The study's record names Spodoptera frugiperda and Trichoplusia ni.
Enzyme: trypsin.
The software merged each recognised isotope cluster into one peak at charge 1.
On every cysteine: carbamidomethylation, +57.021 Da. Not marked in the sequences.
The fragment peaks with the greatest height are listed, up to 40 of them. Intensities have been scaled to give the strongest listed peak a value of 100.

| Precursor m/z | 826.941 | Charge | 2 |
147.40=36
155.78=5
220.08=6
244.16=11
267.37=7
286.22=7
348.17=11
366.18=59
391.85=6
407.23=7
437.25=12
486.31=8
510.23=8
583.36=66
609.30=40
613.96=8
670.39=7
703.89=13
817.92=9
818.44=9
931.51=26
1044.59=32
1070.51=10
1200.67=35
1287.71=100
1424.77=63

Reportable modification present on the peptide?
No reportable modification.

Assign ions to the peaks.
mz,ion
1287.71,y12
583.36,y5
1424.77,y13
366.18,b3
609.30,b6
1200.67,y11
1044.59,y9
931.51,y8
703.89,y13-H2O++
437.25,PPNK internal
348.17,b3-H2O
1070.51,b10
817.92,precursor-H2O++
818.44,precursor-NH3++
486.31,y4
510.23,b5
670.39,y6

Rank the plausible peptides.
DLHSGVLFNSPPNKK (confidence 99%)

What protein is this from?
Inositol-3-phosphate synthase (LOC113499177, A0A7E5W552, Trichoplusia ni), residues 1522 to 1536.

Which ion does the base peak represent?
Assignment for m/z 1287.71: y12, i.e. the last 12 residues (SGVLFNSPPNKK), charge 1+.